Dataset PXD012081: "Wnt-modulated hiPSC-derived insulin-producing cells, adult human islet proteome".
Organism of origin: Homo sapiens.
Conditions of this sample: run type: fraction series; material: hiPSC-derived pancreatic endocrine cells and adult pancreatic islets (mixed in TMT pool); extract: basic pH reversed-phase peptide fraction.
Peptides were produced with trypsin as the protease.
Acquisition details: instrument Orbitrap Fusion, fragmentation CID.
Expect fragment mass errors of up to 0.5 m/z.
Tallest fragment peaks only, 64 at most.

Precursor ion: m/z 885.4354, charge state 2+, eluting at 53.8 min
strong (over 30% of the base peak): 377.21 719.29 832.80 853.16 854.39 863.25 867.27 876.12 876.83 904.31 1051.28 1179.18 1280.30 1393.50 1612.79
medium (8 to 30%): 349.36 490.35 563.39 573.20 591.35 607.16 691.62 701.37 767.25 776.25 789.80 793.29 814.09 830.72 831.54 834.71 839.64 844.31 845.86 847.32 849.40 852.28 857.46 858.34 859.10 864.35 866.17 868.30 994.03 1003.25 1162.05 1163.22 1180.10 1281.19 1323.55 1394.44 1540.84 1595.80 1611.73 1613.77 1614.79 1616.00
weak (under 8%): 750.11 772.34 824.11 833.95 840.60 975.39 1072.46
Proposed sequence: [TMT6plex]-FLTQGQVC[Carbamidomethyl]C[Carbamidomethyl]NGTR (prob. 99%)
Modifications: a TMT 6/10/11-plex tag on the N-terminus, carbamidomethylation on C8 and carbamidomethylation on C9 | Mass error: +0.6 ppm | Intensity explained: 44% | Cleavages seen: 10 of 12 | Protein: 4-trimethylaminobutyraldehyde dehydrogenase (ALDH9A1, P49189) | Position in protein: 281-293 | Organism: Homo sapiens | Precursor neutral mass: 1768.856 Da | Cleavage: one end was not made by the enzyme | Stretches of unproven order: N10-T12
Peak labels: y5 at 607.16 | y6 at 767.25 | y7 at 866.17 | y9 at 1051.28 | y10 at 1179.18 | y11 at 1280.30 | y12 at 1393.50 | b1 at 377.21 | b2 at 490.35 | b3 at 591.35 | b4 at 719.29 | b5 at 776.25 | b6 at 904.31 | b7 at 1003.25 | b8 at 1163.22 | b9 at 1323.55 | b12 at 1595.80 | y6-NH3 at 750.11 | b3-H2O at 573.20 | b4-H2O at 701.37 | a3 at 563.39 | a7 at 975.39 | p-H2O^2 at 876.12 | y10 iso1 at 1180.10 | y11 iso1 at 1281.19 | y12 iso1 at 1394.44